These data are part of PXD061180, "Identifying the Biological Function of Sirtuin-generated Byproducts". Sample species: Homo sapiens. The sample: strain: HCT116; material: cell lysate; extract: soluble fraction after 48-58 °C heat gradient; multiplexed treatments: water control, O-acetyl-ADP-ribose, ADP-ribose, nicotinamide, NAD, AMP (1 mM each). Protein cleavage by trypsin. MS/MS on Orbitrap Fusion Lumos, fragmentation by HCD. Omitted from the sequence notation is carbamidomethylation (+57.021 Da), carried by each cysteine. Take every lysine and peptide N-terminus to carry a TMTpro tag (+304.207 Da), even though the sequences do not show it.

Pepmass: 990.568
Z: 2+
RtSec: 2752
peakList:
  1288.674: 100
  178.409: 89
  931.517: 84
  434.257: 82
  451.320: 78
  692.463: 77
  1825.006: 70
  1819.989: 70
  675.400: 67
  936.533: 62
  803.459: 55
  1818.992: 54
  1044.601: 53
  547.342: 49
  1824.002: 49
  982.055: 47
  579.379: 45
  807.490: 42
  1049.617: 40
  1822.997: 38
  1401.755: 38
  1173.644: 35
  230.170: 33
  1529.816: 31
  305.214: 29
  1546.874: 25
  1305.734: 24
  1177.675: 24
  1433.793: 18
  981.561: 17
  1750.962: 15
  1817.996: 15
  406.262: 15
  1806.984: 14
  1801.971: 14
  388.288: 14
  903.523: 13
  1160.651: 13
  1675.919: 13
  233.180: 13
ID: ELQQQIEDLQK [firm]
Modified residues: only the fixed ones
Elemental formula: C74[13C]14H148N18[15N]4O28
Theoretical neutral mass: 1979.1185 Da
Explained intensity: 70%
Protein match: Protein Hook homolog 1 (HOOK1, Q9UJC3)
Position in protein: 519-529
Residues the ladder does not order: none
Assigned peaks:
1288.674 → b8
931.517 → b5
434.257 → b1
451.320 → y1
692.463 → y3
675.400 → b3
936.533 → y5
803.459 → b4
1044.601 → b6
547.342 → b2
982.055 → prec-NH3^2+
579.379 → y2
807.490 → y4
1049.617 → y6
1401.755 → b9
1173.644 → b7
1529.816 → b10
305.214 → whole tag
1546.874 → y10
1305.734 → y8
1177.675 → y7
1433.793 → y9
981.561 → prec-H2O^2+
406.262 → a1
903.523 → a5
1160.651 → y7-NH3